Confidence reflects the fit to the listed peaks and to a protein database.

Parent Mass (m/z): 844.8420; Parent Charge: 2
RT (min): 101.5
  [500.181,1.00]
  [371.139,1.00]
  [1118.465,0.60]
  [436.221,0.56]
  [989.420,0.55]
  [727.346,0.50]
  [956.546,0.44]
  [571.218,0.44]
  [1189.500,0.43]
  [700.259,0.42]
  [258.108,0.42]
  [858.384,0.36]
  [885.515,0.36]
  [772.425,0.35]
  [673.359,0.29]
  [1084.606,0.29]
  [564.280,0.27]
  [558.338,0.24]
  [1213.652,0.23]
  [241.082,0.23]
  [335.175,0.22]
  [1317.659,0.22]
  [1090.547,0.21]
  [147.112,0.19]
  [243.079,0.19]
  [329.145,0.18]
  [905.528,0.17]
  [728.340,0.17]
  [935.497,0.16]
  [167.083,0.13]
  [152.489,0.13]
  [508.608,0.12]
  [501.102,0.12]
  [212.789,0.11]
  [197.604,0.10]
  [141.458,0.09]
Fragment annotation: 147.112 y1 +K | 335.175 y3 +GM | 436.221 y4 +T | 564.280 y5 +Q | 727.346 y6 +Y | 858.384 y7 +M | 989.420 y8 +M | 1118.465 y9 +E | 1189.500 y10 +A | 243.079 b2 +(pyro)-QM | 371.139 b3 +Q | 500.181 b4 +E | 571.218 b5 +A | 700.259 b6 +E | 258.108 int. QE | 329.145 int. QEA
Matches: {"(pyro)-QMQEAEMMYQTGMK": "99%"}
Molecular formula: C69H109N17O24S4
Explained intensity: 64%
From protein: Protein sel-1 homolog 1 (SEL1L, Q9UBV2)
Taxon: Homo sapiens
Order not fixed by the main ion series: Q1-M2, G12-M13

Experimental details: Source species: Homo sapiens. Sample details: material: retinal pigment epithelium, organelle-enriched fraction; clinical group: early AMD (Minnesota Grading System stage 2). The protease here was trypsin. MS used: Orbitrap Fusion Lumos.